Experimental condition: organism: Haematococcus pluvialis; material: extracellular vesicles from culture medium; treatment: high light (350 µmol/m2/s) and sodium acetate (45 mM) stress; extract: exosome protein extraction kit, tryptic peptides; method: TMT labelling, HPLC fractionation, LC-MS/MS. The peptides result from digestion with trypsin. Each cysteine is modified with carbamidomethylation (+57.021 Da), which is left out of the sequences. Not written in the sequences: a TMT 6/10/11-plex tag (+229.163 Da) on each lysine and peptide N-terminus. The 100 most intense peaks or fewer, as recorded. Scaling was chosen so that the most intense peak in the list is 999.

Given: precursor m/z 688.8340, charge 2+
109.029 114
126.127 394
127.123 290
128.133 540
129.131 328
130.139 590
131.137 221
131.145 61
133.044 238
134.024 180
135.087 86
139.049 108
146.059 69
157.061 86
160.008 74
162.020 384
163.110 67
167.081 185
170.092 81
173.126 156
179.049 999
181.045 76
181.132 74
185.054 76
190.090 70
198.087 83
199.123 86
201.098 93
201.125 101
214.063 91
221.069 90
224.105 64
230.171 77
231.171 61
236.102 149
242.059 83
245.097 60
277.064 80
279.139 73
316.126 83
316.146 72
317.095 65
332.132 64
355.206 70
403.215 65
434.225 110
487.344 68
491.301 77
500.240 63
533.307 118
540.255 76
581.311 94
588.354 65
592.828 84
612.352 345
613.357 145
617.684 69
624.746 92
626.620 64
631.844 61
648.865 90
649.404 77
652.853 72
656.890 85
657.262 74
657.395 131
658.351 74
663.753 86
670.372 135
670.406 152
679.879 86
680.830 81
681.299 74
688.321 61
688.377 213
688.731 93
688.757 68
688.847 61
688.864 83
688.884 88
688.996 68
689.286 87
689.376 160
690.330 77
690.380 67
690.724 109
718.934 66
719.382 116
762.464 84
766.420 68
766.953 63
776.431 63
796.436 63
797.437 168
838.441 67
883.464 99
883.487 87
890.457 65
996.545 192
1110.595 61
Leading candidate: IGPDPSSIDSC (prob. 99%)
Modified residues: only the fixed ones | Precursor mass error: +3.1 ppm | Intensity explained: 35% | Backbone bonds with an ion: 5 of 10 | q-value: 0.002 | Specificity: one end was not made by the enzyme
Ions assigned: 126.127 is reporter, 127.123 is reporter, 128.133 is reporter, 129.131 is reporter, 130.139 is reporter, 131.137 is reporter, 131.145 is reporter, 179.049 is y1, 230.171 is intact tag, 612.352 is b4, 613.357 is b4 13C, 796.436 is b6, 883.464 is b7, 996.545 is b8